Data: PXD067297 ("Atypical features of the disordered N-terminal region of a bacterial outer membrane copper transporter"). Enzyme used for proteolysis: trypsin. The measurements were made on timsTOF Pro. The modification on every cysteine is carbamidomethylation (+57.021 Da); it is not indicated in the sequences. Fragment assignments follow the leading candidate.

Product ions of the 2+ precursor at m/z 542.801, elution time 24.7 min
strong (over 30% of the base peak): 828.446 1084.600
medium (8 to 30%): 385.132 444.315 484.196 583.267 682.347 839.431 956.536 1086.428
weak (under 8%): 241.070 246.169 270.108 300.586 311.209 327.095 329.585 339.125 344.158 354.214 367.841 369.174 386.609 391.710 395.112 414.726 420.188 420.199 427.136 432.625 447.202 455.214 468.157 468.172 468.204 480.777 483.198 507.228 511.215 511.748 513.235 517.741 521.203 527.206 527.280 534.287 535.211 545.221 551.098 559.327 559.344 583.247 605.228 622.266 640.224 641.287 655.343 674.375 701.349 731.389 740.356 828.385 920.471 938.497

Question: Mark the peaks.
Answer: parent 1084.600 | y8 828.446 | y9 956.536 | internal-PGDDVV 583.267 | b9 839.431 | internal-PGDD 385.132 | y4 444.315 | y5 559.344 | y8++ 414.726 | b8 740.356 | y7 731.389 | b10 938.497 | b4 354.214 | y6 674.375 | b7 641.287 | parent-NH3++ 534.287 | b10-H2O 920.471 | internal-PGD 270.108

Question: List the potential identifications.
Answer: GAKPGDDVVVK
Estimated probability: 99%

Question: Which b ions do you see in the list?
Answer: b4, b7, b8, b9 and b10.

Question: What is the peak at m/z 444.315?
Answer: The signal at m/z 444.315 corresponds to y4, namely the last 4 residues (VVVK), charge 1+.

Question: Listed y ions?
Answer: y4, y5, y6, y7, y8 and y9.